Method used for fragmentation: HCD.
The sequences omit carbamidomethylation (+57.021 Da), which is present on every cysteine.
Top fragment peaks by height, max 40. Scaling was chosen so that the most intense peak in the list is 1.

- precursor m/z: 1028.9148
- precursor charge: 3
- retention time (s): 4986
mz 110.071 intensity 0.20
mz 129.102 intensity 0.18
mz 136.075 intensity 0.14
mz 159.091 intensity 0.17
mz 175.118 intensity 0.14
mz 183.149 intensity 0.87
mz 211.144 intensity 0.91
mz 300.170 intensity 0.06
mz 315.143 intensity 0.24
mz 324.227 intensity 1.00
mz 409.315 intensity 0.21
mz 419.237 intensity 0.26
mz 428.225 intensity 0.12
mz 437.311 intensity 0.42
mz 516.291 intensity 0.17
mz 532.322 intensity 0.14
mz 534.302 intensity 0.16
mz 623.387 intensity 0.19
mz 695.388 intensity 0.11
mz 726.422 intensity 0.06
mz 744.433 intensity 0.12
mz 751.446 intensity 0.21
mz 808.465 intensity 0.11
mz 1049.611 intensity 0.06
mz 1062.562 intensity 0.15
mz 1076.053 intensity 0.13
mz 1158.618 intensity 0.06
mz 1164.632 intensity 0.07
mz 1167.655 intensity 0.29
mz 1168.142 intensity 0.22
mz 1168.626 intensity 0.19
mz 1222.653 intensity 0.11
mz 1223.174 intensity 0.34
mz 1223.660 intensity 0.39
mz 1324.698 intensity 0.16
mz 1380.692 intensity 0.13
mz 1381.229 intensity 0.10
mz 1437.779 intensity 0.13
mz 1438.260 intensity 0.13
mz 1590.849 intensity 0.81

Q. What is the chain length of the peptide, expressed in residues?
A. 26 residues.

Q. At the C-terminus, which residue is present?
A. Arginine, symbol R.

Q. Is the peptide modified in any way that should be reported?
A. No, there is none to report.

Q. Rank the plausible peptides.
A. PILLWQPIPVHTVPLSEDQLLYLPFR (0.99)

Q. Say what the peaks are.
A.
y1: 175.118
y3: 419.237
y4: 532.322
y5: 695.388
y6: 808.465
y8: 1049.611
y9: 1164.632
y11: 1380.692
y13: 1590.849
y18(2+): 1062.562
y20(2+): 1167.655
y22(2+): 1324.698
y24(2+): 1437.779
b2: 211.144
b3: 324.227
b4: 437.311
b5: 623.387
b6: 751.446
y21-H2O(2+): 1222.653
y21-NH3(2+): 1223.174
a2: 183.149
a4: 409.315
internal-LW: 300.170
internal-WQ: 315.143
internal-LWQ: 428.225
internal-PVHTV: 534.302
imm H: 110.071
imm Y: 136.075
imm W: 159.091

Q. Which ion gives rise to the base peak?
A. You are looking at b3 at m/z 324.227, which corresponds to the first 3 residues (PIL), charge 1+.

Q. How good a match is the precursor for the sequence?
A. A theoretical m/z of 1028.9143 puts the error at +0.4 ppm.

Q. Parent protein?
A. Prostatic acid phosphatase (ACP3, P15309), residues 134 to 159.